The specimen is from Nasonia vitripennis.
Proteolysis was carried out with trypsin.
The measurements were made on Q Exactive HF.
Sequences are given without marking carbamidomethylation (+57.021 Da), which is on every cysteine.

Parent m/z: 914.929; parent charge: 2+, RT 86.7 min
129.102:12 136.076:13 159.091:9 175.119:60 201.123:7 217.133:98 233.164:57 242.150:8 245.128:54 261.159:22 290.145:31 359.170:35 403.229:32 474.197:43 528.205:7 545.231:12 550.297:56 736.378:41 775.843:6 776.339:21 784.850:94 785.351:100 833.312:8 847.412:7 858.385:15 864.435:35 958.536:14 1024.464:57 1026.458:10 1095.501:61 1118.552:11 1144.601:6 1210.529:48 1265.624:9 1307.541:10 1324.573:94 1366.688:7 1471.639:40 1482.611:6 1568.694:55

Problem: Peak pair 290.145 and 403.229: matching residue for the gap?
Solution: Observed difference: 113.084. Matching residue: leucine or isoleucine (L/I). Residue mass: 113.084.

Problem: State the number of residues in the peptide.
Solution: Its length is 14 residues.

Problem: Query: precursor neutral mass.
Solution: Taking the proton mass 1.00728 off the m/z and then multiplying by 2 gives 1827.843 Da.

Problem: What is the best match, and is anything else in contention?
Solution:
- LFPFNDACQWFIDR (99%)

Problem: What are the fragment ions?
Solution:
159.091: Imm-W
175.119: y(1)
217.133: int(FP-CO)
233.164: a(2)
245.128: int(FP)
261.159: b(2)
290.145: y(2)
359.170: int(PFN)
403.229: y(3)
474.197: int(PFND)
545.231: int(PFNDA)
550.297: y(4)
736.378: y(5)
775.843: y(12)-H2O++
776.339: y(12)-NH3++
784.850: y(12)++
785.351: y(12)++ iso1
847.412: y(6)-NH3
858.385: y(13)++
864.435: y(6)
1024.464: y(7)
1095.501: y(8)
1210.529: y(9)
1307.541: y(10)-NH3
1324.573: y(10)
1471.639: y(11)
1568.694: y(12)

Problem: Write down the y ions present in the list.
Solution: y1, y2, y3, y4, y5, y6, y7, y8, y9, y10, y11, y12 and y13.

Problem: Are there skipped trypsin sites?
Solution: None present.

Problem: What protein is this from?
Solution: Dynamin-type G domain-containing protein (A0A7M7H638), residues 598 to 611 (not unique: other genes encoding it, 1).

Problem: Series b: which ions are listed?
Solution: b2.